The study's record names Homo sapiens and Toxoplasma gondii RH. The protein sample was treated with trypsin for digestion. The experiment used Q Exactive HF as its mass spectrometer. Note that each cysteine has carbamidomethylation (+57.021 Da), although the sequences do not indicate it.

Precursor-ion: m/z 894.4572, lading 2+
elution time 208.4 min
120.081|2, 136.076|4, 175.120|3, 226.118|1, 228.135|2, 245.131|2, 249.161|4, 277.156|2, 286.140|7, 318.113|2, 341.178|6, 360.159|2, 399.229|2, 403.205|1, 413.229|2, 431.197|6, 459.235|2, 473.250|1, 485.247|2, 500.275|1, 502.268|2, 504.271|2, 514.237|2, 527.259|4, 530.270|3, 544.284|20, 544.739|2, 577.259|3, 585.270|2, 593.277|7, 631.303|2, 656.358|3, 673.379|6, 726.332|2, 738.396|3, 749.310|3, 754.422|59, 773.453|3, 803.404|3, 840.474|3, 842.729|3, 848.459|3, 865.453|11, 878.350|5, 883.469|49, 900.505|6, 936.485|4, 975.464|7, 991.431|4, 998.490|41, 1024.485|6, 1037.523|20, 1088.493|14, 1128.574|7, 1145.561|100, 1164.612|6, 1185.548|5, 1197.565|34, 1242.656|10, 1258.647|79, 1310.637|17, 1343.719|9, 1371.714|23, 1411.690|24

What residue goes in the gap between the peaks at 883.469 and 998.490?
The peaks are 115.021 apart, matching aspartate (D) with residue mass 115.027.

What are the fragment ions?
y(1) +R (175.120), y(5) (544.284), y(7) +PL (754.422), y(8) +E (883.469), y(9) +D (998.490), y(10) +F (1145.561), y(11) +L (1258.647), b(3) +VAD (286.140), b(5) +ML (530.270), y(5)-NH3 (527.259), y(8)-H2O (865.453), a(5) (502.268), internal-ML (245.131), internal-ADM (318.113), internal-DML (360.159), internal-ADML (431.197), immonium F (120.081)

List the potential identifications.
  VADMLLFDEPLPSANR | 99%